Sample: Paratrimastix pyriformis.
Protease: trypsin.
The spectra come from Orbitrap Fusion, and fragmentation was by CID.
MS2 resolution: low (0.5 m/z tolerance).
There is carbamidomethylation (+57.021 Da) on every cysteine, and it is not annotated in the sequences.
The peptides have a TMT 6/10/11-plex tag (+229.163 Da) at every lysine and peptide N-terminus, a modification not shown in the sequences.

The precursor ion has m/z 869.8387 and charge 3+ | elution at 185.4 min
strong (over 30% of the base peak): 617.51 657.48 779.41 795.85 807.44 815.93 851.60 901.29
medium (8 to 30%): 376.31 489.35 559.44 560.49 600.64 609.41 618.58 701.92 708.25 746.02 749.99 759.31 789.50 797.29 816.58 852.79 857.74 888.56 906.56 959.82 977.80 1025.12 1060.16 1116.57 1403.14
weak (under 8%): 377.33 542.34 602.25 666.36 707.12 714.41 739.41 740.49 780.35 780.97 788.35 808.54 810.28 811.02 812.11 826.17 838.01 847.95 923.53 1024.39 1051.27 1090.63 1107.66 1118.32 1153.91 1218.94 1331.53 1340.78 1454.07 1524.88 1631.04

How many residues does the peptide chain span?
Residue count: 20.

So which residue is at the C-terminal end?
Lysine, i.e. K.

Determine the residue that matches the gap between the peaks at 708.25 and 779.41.
The residue mass of alanine (A) is 71.04, which matches the gap of 71.16.

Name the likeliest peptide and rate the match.
  TFMVAPQLTLADLAVW[Trp->Kynurenin]GALK [90%]

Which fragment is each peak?
851.60	b14²⁺
617.51	y4
901.29	b15²⁺
657.48	b10-H2O²⁺
779.41	b5
815.93	b13²⁺
807.44	y5
489.35	y2
1060.16	b18²⁺
759.31	b12²⁺
376.31	y1
789.50	y5-H2O
1116.57	b19²⁺
701.92	b11²⁺
906.56	y6
708.25	b4
857.74	y14-H2O²⁺
888.56	y6-H2O
560.49	y3
609.41	b3
559.44	b8²⁺
618.58	y4 M+1
746.02	y12²⁺
666.36	b10²⁺
1631.04	b13
1107.66	b19-H2O²⁺
780.35	b5 M+1
542.34	y3-H2O
1090.63	y8
377.33	y1 M+1
808.54	y5 M+1
1051.27	b18-H2O²⁺

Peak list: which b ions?
b3, b4, b5, b8, b10, b11, b12, b13, b14, b15, b18 and b19.